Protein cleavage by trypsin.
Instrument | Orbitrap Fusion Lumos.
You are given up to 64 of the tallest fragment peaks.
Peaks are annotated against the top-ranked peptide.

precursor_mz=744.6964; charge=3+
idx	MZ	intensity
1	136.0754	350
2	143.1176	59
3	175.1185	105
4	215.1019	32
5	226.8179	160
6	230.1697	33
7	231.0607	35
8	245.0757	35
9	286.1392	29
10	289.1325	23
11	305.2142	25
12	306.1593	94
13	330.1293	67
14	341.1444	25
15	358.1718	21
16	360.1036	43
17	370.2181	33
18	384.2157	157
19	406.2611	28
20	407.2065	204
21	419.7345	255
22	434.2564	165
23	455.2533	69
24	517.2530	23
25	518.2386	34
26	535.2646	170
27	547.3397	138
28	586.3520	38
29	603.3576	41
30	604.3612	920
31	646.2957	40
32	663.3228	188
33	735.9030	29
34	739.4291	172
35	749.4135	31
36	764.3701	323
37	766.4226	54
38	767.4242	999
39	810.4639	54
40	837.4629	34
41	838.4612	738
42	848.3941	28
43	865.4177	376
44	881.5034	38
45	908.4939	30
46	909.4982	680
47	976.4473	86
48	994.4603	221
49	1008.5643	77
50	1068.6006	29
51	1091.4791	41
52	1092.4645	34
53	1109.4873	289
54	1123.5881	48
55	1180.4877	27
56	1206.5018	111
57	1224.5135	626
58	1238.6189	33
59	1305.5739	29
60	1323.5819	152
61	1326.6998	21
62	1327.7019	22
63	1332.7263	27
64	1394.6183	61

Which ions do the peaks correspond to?
y1 +R 175.1185
y2 +M 306.1593
y3 +T 407.2065
y4 +Q 535.2646
y5 +Q 663.3228
y6 +T 764.3701
y7 +T 865.4177
y8 +E 994.4603
y9 +D 1109.4873
y10 +D 1224.5135
y11 +V 1323.5819
y12 +A 1394.6183
b1 +(+304.21)-E 434.2564
b2 +L 547.3397
b3 +G 604.3612
b4 +Y 767.4242
b5 +A 838.4612
b6 +A 909.4982
b7 +V 1008.5643
b8 +D 1123.5881
b9 +D 1238.6189
y2-NH3 289.1325
y4-H2O 517.2530
y4-NH3 518.2386
y5-NH3 646.2957
y7-NH3 848.3941
y8-H2O 976.4473
y9-H2O 1091.4791
y9-NH3 1092.4645
y10-H2O 1206.5018
y11-H2O 1305.5739
b3-H2O 586.3520
b4-H2O 749.4135
a1 406.2611
a4 739.4291
a5 810.4639
a6 881.5034
internal VD 215.1019
internal DD 231.0607
internal DE 245.0757
internal AVD 286.1392
internal VDD 330.1293
internal TQQ 358.1718
internal DDE 360.1036
Y immonium 136.0754
cleaved tag 305.2142

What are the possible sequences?
(+304.21)-ELGYAAVDDETTQQTMR (confidence 99%)

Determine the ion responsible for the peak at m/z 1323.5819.
The ion y11 accounts for m/z 1323.5819: the last 11 residues (VDDETTQQTMR), charge 1+.

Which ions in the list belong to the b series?
b1, b2, b3, b4, b5, b6, b7, b8 and b9.

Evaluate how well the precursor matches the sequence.
The computed m/z is 744.6973; the error is therefore -1.2 ppm.

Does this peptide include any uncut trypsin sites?
Missed sites: 0.